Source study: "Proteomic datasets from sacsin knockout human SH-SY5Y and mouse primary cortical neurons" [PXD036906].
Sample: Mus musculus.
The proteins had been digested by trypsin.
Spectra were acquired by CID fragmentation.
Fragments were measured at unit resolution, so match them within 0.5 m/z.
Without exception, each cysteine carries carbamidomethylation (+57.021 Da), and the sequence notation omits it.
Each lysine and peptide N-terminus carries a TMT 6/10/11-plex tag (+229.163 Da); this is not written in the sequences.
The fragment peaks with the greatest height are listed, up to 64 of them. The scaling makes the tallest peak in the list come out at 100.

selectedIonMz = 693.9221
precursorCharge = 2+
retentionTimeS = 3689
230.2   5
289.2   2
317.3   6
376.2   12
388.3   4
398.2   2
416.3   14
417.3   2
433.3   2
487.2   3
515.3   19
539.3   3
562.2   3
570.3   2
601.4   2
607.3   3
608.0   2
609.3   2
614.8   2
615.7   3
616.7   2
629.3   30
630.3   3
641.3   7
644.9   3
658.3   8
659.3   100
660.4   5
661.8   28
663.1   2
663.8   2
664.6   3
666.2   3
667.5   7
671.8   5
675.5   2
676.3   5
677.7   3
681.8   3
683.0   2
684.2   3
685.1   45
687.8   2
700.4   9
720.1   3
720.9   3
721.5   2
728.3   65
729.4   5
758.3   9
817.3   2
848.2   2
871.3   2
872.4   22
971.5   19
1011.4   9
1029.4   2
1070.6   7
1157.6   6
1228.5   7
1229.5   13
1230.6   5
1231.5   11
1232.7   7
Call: SVVNVPGEK [0.99]
Modified residues: only the fixed ones; Molecular formula: C56[13C]8H109N13[15N]2O18; Intensity explained: 69%; Measured neutral mass: 1385.830 Da; Order not fixed by the main ion series: G7-E8
Peak assignments: 659.3 y(4) | 728.3 b(5) | 685.1 prec-H2O 2+ | 629.3 b(4) | 872.4 y(6) | 971.5 y(7) | 515.3 b(3) | 416.3 b(2) | 376.2 y(1) | 700.4 a(5) | 758.3 y(5) | 1011.4 b(8) | 641.3 y(4)-H2O | 1070.6 y(8) | 317.3 b(1) | 660.4 y(4) iso1 | 729.4 b(5) iso1 | 388.3 a(2) | 562.2 y(3) | 630.3 b(4) iso1 | 417.3 b(2) iso1 | 398.2 b(2)-H2O